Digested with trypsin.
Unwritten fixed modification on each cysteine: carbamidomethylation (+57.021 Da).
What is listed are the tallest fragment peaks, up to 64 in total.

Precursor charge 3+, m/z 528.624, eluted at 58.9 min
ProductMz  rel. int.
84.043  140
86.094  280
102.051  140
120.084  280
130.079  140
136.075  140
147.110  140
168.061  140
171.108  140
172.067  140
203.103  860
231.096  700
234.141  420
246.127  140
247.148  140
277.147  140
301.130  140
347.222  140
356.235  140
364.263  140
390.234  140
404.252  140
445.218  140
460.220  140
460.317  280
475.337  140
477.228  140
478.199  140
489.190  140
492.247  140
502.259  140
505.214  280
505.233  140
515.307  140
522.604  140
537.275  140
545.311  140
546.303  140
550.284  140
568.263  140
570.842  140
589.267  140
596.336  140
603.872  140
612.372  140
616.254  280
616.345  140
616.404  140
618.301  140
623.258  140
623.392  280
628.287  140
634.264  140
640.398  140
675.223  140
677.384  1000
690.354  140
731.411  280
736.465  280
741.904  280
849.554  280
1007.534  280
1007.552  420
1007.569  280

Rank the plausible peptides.
TEFGYHIIYLISK
Assignment confidence: 0.99

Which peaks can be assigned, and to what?
677.384 y(11)^2; 203.103 a(2); 231.096 b(2); 234.141 y(2); 86.094 imm(L/I); 460.317 y(4); 736.465 y(6); 741.904 y(12)^2; 849.554 y(7); 136.075 imm(Y); 147.110 y(1); 347.222 y(3)

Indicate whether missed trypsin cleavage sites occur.
None.

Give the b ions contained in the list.
b2.

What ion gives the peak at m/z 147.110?
Ion: y(1). m/z: 147.110. Corresponds to the last residue (K), charge 1+.